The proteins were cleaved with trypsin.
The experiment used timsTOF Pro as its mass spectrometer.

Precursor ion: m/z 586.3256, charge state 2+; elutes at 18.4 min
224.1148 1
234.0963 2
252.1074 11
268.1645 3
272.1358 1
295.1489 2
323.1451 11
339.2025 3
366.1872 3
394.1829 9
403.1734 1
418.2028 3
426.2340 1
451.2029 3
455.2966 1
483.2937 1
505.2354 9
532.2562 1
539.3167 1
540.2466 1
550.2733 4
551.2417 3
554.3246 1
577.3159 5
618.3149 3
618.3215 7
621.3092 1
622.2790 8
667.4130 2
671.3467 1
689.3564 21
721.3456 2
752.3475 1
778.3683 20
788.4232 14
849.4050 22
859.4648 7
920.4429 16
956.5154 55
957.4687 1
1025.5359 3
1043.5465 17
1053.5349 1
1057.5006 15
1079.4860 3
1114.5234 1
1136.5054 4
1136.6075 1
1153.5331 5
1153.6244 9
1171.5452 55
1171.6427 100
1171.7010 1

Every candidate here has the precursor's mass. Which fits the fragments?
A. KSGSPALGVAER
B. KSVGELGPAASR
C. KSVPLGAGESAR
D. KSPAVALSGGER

D, KSPAVALSGGER. Matched b and y ions per candidate: 2 for A, 2 for B, 2 for C and 11 for D.

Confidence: 99%
Matched peaks:
int PAV: 268.1645
int PAVA: 339.2025
y4: 418.2028
b10-NH3++: 426.2340
a5: 455.2966
b5: 483.2937
y5: 505.2354
int PAVALS: 539.3167
b6: 554.3246
p-H2O++: 577.3159
y6: 618.3215
b7: 667.4130
y7-H2O: 671.3467
y7: 689.3564
y8: 788.4232
y9: 859.4648
y10: 956.5154
y11-H2O: 1025.5359
y11: 1043.5465
p: 1171.6427
Likely co-fragmented peptide: GGHAAGVAMMNR (2+, m/z 586.28): b3 252.1074, b4 323.1451, b5 394.1829, b6 451.2029, b7 550.2733, y4 551.2417, b8 621.3092, y5 622.2790, y6 721.3456, b9 752.3475, y7 778.3683, y8 849.4050, y9 920.4429, y10 1057.5006, y11 1114.5234